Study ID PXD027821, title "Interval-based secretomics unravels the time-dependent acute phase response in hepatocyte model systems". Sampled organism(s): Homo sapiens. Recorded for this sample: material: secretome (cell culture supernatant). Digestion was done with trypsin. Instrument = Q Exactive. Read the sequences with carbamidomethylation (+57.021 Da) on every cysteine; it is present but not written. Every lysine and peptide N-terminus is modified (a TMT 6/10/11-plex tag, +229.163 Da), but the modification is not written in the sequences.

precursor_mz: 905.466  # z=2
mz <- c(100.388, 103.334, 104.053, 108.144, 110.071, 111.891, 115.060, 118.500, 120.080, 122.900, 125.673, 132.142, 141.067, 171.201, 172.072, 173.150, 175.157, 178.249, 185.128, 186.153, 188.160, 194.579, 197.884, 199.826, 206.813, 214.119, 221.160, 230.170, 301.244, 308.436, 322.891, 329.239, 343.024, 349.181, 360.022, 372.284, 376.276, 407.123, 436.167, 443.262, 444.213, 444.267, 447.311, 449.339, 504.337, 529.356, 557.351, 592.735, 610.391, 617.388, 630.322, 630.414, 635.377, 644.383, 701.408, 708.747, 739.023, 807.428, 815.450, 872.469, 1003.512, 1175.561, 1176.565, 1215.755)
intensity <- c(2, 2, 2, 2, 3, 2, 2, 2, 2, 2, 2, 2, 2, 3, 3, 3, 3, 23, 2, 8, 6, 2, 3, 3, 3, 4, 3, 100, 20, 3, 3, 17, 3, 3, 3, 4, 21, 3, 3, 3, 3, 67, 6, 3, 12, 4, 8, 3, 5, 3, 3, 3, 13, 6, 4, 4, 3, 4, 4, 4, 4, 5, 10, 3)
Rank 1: VDISGNGMGDMGAK (0.99)
Intensity explained: 65%; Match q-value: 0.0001; Organism: Homo sapiens; Order not fixed by the main ion series: G9-D10
Peak assignments: {"imm(M)": 104.053, "internal GN": 172.072, "intact tag": 230.170, "a1": 301.244, "b1": 329.239, "y1": 376.276, "b2": 444.267, "y2": 447.311, "y3": 504.337, "a3": 529.356, "b3": 557.351, "y4": 635.377, "b4": 644.383, "b5": 701.408, "y6": 807.428, "b6": 815.450, "b7": 872.469, "b8": 1003.512, "b10": 1175.561}